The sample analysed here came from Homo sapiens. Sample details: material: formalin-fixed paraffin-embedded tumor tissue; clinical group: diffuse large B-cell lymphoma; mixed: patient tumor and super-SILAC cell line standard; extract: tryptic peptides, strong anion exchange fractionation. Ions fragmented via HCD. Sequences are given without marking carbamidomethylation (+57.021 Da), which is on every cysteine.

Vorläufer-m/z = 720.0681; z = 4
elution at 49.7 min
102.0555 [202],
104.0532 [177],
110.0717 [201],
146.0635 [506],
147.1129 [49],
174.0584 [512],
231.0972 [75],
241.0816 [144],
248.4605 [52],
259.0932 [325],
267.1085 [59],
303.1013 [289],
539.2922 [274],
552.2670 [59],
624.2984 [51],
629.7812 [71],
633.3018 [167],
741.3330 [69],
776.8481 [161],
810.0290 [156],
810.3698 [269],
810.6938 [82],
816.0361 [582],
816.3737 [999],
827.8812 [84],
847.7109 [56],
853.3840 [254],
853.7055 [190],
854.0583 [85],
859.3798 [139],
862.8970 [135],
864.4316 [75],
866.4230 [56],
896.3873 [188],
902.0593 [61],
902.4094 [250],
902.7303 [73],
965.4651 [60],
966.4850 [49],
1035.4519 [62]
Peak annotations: 102.0555 imm E | 104.0532 imm M | 110.0717 imm H | 146.0635 a1 | 147.1129 y1 | 174.0584 b1 | 231.0972 internal TE | 241.0816 internal EE-H2O | 259.0932 internal EE | 303.1013 b2 | 539.2922 y5 | 624.2984 y11-H2O(2+) | 633.3018 y11(2+) | 741.3330 y13(2+) | 776.8481 y14(2+) | 816.0361 y23(3+) | 816.3737 y23(3+) iso1 | 862.8970 y16(2+) | 864.4316 y8 | 902.0593 y25(3+) | 965.4651 y9 | 1035.4519 y19(2+)
Putative peptide: (+42.01)-MEEPAAHDTEATATDYHTTSHPGTHK (probable)
Modifications: acetylation on the N-terminus | Calculated monoisotopic mass: 2876.2308 Da | Backbone bonds with an ion: 12 of 25 | From protein: Band 3 anion transport protein (SLC4A1, P02730) | Species: Homo sapiens | Precursor neutral mass: 2876.243 Da | Order taken from the database: P4-H7, D8-E10, A11-T12, T14-D15, Y16-H17, T19-H21, P22-H25